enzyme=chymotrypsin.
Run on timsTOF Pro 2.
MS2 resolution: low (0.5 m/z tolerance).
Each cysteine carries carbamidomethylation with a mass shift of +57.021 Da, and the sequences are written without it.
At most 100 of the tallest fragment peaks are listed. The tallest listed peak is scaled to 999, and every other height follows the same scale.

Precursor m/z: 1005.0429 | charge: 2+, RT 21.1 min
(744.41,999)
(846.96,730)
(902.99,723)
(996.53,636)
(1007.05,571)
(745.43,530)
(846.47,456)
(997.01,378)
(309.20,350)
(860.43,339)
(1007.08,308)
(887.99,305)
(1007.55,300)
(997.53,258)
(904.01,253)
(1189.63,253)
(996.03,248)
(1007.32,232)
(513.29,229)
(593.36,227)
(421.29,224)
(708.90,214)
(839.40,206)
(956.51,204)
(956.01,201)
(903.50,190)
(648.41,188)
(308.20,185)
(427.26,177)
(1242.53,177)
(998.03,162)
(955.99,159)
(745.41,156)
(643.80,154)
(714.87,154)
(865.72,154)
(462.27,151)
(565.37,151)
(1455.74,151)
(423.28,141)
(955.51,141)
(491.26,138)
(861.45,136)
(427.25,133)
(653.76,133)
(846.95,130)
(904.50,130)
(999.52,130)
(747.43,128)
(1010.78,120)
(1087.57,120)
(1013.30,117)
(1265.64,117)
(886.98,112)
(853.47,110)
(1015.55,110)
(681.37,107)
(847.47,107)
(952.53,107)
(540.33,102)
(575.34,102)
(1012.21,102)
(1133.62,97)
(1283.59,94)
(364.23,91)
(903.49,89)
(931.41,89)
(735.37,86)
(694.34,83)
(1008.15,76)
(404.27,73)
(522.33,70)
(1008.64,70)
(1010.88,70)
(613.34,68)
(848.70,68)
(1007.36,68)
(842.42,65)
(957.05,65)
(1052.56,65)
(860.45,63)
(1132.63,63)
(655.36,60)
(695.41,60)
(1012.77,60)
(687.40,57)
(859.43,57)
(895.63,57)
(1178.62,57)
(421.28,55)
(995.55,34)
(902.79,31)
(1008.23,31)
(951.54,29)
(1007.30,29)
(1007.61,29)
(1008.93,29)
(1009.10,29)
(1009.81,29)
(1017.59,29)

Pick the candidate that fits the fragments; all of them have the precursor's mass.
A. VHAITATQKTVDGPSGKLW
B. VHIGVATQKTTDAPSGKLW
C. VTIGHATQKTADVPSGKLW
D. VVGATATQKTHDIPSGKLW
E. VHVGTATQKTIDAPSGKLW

Option A, VHAITATQKTVDGPSGKLW. Matches among the b and y ions: 15 for A, 5 for B, 6 for C, 7 for D and 7 for E.

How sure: secure, 99%
Identified fragments: b(3) 308.20 | b(4)-NH3 404.27 | b(4) 421.29 | b(5) 522.33 | a(6) 565.37 | b(6)-H2O 575.34 | b(6) 593.36 | y(6) 687.40 | b(7) 694.34 | y(13)++ 708.90 | y(7) 744.41 | y(7) isotope 745.41 | b(17)++ 846.47 | y(8) 859.43 | y(17)++ 886.98 | b(18)++ 902.99 | y(18)++ 955.51 | precursor-H2O++ 996.53 | precursor-NH3++ 997.01 | b(11)-H2O 1132.63 | b(11)-NH3 1133.62 | b(12) 1265.64